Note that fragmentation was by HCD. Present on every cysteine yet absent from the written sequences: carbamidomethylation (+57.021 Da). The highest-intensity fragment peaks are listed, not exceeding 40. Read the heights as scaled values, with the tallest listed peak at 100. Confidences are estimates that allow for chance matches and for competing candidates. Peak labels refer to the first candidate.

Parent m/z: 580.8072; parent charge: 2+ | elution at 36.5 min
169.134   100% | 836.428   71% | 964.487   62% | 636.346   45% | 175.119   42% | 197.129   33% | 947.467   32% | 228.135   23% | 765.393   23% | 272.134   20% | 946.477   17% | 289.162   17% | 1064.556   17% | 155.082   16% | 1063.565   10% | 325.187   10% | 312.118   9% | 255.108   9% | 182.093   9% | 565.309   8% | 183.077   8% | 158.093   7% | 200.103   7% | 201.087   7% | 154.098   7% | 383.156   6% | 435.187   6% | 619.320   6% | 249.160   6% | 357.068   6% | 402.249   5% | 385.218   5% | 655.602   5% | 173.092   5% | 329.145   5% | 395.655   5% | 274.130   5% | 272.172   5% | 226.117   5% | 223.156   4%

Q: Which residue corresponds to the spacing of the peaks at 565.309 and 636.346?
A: They sit 71.037 apart, and that matches alanine (A) (residue mass 71.037).

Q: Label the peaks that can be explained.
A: 169.134 a2+, 836.428 y7+, 964.487 y8+, 636.346 y5+, 175.119 y1+, 197.129 b2+, 947.467 y8-NH3+, 228.135 int. VQ, 765.393 y6+, 272.134 y2-NH3+, 946.477 y8-H2O+, 289.162 y2+, 1063.565 y9+, 325.187 b3+, 565.309 y4+, 183.077 int. AE-H2O, 158.093 y1-NH3+, 200.103 int. QA, 201.087 int. AE, 435.187 int. AEAY, 619.320 y5-NH3+, 402.249 y3+, 385.218 y3-NH3+, 173.092 int. AE-CO, 329.145 int. QAE

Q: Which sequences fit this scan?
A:
1. PVQAEAYINR (prob. 99%)

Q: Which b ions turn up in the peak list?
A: b2 and b3.

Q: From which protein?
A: COP9 signalosome complex subunit 4 (COPS4, Q9BT78), residues 161 to 170.